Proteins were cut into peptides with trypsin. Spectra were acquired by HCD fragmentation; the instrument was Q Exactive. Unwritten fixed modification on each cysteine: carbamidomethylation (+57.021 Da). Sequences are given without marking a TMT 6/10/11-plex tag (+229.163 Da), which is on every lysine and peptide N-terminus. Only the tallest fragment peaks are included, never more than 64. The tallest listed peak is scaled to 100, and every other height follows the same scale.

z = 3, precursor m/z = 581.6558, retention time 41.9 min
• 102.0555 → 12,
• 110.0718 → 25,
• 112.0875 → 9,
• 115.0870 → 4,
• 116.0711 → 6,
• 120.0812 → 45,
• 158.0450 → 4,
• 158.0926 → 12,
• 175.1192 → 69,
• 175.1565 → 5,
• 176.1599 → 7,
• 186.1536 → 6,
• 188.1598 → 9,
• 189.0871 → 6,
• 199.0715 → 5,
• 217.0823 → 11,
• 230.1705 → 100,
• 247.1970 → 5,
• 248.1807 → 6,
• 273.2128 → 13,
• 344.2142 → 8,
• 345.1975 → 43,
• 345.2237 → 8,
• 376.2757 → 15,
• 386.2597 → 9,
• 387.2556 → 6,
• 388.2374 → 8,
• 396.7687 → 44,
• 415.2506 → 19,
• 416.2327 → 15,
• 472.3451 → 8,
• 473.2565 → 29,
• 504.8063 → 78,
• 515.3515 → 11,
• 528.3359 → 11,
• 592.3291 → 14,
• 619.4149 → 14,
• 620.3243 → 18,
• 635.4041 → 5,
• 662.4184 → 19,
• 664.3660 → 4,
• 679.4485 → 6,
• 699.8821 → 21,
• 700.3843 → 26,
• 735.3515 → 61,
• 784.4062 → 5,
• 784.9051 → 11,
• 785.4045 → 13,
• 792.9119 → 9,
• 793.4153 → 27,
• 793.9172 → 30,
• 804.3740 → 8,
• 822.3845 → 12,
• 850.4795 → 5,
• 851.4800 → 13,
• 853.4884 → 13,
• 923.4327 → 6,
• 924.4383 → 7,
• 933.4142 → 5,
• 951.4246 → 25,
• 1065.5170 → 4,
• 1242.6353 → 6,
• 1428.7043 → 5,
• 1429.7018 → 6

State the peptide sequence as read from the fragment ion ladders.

Precursor: m/z 581.6558; charge: 3+; neutral mass: 1741.946 Da.

b-ion ladder, read starting at the N-terminus, from a single proton (1.007):
b1 345.1975: +344.1902 = D with the terminal +229.16
b2 416.2327: +71.0352 = A
b3 473.2565: +57.0238 = G
b4 620.3243: +147.0678 = F
b5 735.3515: +115.0272 = D
b6 822.3845: +87.0330 = S
b7 951.4246: +129.0401 = E
Delta mass, final b ion to full peptide (MH+ minus water): 773.52 = residues not identified by this step

What the steps support is DAGFDSE[773.52]; they leave the rest open.

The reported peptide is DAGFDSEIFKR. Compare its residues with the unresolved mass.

773.52: IFK[TMT6plex]R, 773.511 by calculation
Calculated mass 1741.940 Da; observed 1741.946 Da.

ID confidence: 0.99
Peak labels: 102.06 immonium E | 112.09 immonium R-NH3 | 120.08 immonium F | 158.09 y1-NH3 | 175.12 y1 | 189.09 internal SE-CO | 199.07 internal SE-H2O | 217.08 internal SE | 230.17 intact tag | 345.20 b1 | 388.24 a2 | 396.77 y4 2+ | 416.23 b2 | 473.26 b3 | 504.81 y6 2+ | 515.35 y2-NH3 | 592.33 a4 | 620.32 b4 | 662.42 y3-NH3 | 664.37 y9 2+ | 679.45 y3 | 699.88 y10 2+ | 700.38 y10 2+ isotope | 735.35 b5 | 804.37 b6-H2O | 822.38 b6 | 923.43 a7 | 924.44 a7 isotope | 933.41 b7-H2O | 951.42 b7